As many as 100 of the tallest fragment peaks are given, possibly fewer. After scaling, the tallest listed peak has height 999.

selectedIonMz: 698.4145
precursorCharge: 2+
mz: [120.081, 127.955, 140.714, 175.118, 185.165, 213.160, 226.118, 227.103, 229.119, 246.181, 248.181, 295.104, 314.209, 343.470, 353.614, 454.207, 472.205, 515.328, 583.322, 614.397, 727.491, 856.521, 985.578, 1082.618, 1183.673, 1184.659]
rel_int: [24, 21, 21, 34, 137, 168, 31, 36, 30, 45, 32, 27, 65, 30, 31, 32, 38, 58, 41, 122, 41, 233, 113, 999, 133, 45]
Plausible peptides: {"VLTPEEIVQVLR": "99%"}
Chemical formula: C63H110N16O19; Calculated mass: 1394.8133 Da; Precursor error: +0.8 ppm; Share of listed intensity explained: 84%; Organism: Trichoplusia ni; Measured neutral mass: 1394.814 Da
Fragment matches:
1082.618 → y9+
856.521 → y7+
213.160 → b2+
185.165 → a2+
1183.673 → y10+
614.397 → y5+
985.578 → y8+
314.209 → b3+
515.328 → y4+
727.491 → y6+
583.322 → y10-H2O++
227.103 → int(PE)
175.118 → y1+

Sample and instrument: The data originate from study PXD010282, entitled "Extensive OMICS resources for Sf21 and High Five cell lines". The study covers Spodoptera frugiperda and Trichoplusia ni. Sample conditions: strain: High Five; material: cells; extract: tryptic peptides, high pH reversed-phase prefractionated; method: MaxQuant Andromeda peak list, HCD FTMS. The sample was digested using trypsin. Peaks come from MaxQuant's processed lists, in which most multiply charged fragments are given as 1+.